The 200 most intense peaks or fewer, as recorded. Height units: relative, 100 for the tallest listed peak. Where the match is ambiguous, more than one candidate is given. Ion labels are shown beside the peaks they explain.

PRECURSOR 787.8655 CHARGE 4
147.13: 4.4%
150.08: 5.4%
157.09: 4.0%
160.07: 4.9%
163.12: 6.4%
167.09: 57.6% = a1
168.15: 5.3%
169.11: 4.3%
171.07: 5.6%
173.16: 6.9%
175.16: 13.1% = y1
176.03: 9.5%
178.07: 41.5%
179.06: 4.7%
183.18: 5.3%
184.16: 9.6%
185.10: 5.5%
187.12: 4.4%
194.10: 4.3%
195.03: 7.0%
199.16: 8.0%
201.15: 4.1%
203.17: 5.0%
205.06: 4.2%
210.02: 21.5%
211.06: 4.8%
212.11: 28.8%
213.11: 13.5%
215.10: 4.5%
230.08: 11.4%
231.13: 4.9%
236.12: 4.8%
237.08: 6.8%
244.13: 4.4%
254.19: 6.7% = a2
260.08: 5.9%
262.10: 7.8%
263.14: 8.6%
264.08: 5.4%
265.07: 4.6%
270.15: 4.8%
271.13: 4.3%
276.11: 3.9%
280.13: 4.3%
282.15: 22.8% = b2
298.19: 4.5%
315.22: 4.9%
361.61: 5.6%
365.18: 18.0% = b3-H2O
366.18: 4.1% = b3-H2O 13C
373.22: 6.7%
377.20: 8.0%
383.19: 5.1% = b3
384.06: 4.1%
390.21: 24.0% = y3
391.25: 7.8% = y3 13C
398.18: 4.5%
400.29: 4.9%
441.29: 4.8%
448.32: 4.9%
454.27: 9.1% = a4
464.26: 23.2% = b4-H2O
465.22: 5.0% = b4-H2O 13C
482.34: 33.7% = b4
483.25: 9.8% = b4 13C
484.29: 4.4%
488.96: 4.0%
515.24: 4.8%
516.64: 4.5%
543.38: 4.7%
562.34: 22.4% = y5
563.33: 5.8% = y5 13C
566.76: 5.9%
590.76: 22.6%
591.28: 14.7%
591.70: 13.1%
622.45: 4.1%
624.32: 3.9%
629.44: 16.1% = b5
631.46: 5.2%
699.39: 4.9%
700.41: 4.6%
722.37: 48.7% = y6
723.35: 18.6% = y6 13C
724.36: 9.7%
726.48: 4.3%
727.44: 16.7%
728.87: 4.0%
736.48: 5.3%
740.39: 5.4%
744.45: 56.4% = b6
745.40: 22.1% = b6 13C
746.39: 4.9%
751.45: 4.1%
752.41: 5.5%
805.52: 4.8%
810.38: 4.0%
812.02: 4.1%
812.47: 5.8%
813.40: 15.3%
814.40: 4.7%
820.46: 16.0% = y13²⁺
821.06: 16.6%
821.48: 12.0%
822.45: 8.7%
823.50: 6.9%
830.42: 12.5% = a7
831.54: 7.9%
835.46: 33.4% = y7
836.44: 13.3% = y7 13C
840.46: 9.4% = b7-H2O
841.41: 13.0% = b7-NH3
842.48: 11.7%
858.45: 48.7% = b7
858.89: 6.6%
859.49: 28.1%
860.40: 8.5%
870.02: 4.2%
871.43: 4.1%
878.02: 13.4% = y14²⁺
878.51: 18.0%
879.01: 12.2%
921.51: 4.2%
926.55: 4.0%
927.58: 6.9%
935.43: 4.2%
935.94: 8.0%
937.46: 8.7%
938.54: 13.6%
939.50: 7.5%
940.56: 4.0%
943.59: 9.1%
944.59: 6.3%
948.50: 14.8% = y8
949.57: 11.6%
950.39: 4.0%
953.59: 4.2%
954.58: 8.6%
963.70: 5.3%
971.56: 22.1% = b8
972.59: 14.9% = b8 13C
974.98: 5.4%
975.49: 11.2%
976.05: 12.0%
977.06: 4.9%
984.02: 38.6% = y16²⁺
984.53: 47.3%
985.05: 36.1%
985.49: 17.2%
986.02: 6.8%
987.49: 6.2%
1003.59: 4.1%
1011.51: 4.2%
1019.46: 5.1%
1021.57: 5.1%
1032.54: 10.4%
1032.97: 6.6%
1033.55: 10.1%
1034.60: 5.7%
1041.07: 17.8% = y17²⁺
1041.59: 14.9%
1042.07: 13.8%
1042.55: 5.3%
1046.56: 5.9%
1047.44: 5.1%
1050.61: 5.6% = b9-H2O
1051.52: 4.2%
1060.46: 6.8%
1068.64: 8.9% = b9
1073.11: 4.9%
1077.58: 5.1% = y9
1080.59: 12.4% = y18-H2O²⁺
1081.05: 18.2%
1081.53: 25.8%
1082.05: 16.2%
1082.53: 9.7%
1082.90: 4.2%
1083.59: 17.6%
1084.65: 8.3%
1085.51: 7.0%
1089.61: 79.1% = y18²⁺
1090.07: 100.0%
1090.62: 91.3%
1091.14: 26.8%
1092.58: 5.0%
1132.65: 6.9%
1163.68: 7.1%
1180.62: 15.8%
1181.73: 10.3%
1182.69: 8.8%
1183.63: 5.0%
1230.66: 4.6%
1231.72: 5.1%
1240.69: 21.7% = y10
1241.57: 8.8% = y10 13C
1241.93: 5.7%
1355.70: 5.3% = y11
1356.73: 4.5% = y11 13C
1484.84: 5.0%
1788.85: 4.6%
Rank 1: H[Carbamidomethyl]STVFDNLPNPDDRKDYELLC[Carbamidomethyl]GDNTR
P(correct): 60%
Runners-up: [Carbamidomethyl]-HSTVFDNLPNPDDRKDYELLC[Carbamidomethyl]GDNTR 30%
Too few site-determining ions to place the modification firmly.

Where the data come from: The protease here was trypsin. Spectra were acquired by HCD fragmentation. The fragment scans are low resolution (about ±0.5 m/z).